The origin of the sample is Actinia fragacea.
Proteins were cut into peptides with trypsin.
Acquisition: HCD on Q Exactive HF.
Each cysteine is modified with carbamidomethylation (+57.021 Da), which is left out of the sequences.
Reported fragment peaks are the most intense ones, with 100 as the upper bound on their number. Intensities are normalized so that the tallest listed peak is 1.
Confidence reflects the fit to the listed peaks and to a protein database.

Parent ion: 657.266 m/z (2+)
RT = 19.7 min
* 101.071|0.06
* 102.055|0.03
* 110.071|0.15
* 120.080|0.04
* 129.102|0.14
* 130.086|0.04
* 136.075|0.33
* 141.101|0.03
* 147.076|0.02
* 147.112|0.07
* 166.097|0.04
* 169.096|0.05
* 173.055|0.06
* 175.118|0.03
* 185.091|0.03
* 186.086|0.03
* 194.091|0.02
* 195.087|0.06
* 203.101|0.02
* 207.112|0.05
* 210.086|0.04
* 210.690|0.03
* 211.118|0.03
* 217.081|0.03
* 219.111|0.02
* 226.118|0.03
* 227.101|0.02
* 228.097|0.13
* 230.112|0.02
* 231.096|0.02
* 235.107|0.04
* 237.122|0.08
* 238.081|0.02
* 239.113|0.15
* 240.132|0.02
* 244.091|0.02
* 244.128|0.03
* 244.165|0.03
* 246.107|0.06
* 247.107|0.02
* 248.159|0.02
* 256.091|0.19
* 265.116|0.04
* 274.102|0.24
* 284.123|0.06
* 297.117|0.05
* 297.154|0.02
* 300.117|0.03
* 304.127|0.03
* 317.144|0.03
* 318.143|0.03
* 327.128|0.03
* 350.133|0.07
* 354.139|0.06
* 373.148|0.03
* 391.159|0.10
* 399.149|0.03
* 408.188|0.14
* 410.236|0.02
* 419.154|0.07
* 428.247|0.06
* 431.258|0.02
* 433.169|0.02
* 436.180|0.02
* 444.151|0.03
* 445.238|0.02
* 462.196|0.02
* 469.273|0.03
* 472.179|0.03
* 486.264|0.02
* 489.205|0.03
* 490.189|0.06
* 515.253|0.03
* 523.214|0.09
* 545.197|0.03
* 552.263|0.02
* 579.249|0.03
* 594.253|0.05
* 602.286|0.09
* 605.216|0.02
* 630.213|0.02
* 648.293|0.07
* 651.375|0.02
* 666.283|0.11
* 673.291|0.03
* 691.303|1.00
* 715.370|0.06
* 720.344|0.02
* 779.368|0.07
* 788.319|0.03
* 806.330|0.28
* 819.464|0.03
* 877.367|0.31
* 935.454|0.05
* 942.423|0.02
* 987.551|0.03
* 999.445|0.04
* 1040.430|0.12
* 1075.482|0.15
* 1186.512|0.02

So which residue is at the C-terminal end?
K, that is, lysine.

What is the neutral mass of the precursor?
1312.517 Da [(m/z − 1.00728) × 2].

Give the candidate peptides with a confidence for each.
#1 DGTYADPADCTK: 99%

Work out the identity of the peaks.
691.303: y6
136.075: imm Y
877.367: y8
806.330: y7
274.102: b3
256.091: b3-H2O
408.188: y3
129.102: y1-H2O
1040.430: y9
391.159: y3-NH3
523.214: y4
237.122: int. TY-CO
147.112: y1
350.133: int. YAD
419.154: b4-H2O
173.055: b2
284.123: int. ADP
246.107: a3
490.189: b5-H2O
169.096: int. PA
207.112: int. YA-CO
594.253: y5
265.116: int. TY
130.086: y1-NH3
235.107: int. YA
673.291: y6-H2O
545.197: int. PADCT
788.319: y7-H2O
444.151: int. PADC
399.149: int. DPAD
141.101: int. PA-CO
248.159: y2
605.216: b6-H2O
247.107: int. TY-H2O

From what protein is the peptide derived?
chitinase (LOC116307000, A0A6P8J0J2, Actinia tenebrosa), residues 384 to 395.

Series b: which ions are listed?
b2 and b3.

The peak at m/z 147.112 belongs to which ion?
The peak at m/z 147.112 belongs to y1, i.e. the last residue (K), charge 1+.

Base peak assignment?
m/z 691.303 is identified as y6, representing the last 6 residues (PADCTK), charge 1+.